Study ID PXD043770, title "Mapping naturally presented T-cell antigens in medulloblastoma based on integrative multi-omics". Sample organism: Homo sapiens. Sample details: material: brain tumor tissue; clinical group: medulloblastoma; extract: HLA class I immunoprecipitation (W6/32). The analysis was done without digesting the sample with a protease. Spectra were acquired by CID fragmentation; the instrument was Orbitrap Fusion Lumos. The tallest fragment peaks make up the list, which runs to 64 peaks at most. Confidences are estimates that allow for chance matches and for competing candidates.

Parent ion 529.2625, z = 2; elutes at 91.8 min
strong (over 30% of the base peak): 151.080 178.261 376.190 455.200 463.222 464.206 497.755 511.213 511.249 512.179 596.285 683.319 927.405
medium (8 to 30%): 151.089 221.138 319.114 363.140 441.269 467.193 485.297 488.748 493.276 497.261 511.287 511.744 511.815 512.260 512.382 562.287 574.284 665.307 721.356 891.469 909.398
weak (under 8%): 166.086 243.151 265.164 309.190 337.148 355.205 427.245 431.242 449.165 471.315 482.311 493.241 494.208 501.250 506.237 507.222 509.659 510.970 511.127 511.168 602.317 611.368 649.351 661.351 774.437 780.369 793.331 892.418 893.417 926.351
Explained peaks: 497.261 is precursor-CH4SO^2+; 596.285 is b5; 665.307 is b6-H2O; 683.319 is b6; 780.369 is b7; 909.398 is b8-H2O; 927.405 is b8
Proposed peptide: FPGFFSPM[+15.9949]L-[-0.9840]
How sure: good, 95%
Chemical formula: C53H72N10O11S
Calculated mass: 1056.5103 Da
Mass error: +0.2 ppm
Matched intensity: 21%
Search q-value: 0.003